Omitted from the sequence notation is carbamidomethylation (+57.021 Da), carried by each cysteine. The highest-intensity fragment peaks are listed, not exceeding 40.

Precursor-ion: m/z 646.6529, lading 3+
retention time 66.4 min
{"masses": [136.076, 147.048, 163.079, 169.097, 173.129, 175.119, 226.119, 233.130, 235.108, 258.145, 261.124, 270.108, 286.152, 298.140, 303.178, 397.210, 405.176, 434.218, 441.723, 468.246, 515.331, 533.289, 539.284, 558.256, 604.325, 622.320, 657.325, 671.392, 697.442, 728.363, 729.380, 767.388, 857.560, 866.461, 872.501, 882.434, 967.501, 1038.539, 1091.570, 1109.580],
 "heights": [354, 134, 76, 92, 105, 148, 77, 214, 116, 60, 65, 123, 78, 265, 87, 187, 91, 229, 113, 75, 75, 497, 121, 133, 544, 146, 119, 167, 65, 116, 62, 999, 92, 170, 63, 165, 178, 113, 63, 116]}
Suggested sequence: GDPYPAEVAATVYAVMQR
Confidence: 99%
Next best: none in contention
Precursor mass error: +0.8 ppm | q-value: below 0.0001 | Order taken from the database: G1-P3, Y4-V8
Annotated peaks:
136.076: imm Y
169.097: int(PA)
175.119: y1
233.130: int(PY-CO)
235.108: int(YA)
261.124: int(PY)
270.108: b3
286.152: y2-NH3
298.140: int(PAE)
303.178: y2
397.210: int(PAEV)
434.218: y3
468.246: int(PAEVA)
533.289: y4
539.284: int(PAEVAA)
558.256: int(PYPAE)
604.325: y5
657.325: int(PYPAEV)
767.388: y6
866.461: y7
967.501: y8
1038.539: y9
1091.570: y10-H2O
1109.580: y10

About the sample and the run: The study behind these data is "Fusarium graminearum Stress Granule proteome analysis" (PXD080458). The biological material was derived from Fusarium graminearum. The sample: extract: stress granule-enriched fraction. The sample was digested using trypsin. Source instrument: Q Exactive.